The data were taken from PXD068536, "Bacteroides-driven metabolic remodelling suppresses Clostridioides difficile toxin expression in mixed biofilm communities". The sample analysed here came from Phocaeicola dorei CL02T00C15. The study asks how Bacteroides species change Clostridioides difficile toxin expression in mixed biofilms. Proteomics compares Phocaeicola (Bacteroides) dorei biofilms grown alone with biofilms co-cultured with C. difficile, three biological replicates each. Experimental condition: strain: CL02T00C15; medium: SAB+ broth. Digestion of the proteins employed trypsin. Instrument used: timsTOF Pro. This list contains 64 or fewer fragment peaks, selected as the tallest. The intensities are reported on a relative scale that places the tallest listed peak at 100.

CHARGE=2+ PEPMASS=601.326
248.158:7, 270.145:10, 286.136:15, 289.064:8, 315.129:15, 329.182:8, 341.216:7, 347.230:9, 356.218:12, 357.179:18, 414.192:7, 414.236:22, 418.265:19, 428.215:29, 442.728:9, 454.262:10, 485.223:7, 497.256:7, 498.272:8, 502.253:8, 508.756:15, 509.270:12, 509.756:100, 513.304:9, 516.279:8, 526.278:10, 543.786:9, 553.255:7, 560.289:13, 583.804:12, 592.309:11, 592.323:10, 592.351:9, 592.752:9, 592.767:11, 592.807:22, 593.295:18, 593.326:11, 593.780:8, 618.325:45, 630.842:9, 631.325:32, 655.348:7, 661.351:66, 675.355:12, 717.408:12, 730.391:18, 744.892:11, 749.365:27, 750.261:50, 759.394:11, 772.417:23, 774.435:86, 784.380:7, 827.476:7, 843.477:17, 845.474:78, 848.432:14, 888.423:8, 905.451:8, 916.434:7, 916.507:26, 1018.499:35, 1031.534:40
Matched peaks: [(248.16, "y2"), (286.14, "b3"), (315.13, "internal-NEA"), (329.18, "a4"), (347.23, "y3"), (357.18, "b4"), (414.24, "y8-18(2+)"), (418.27, "y4"), (428.22, "b5"), (516.28, "y10(2+)"), (592.32, "parent-18(2+)"), (592.81, "parent-17(2+)"), (655.35, "b7"), (661.35, "y6"), (774.44, "y7"), (784.38, "b8"), (827.48, "y8-18"), (845.47, "y8"), (916.51, "y9"), (1031.53, "y10")]
Possible sequences:
- GLDAALNEAVTK: confident
Bonds covered: 9 of 11 | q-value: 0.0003 | Protein: Large ribosomal subunit protein bL28 (rpmB, A0A076J908) | Taxon: Phocaeicola dorei | Neutral mass: 1200.637 Da | Residues whose order the peaks leave open: G1-L2, T11-K12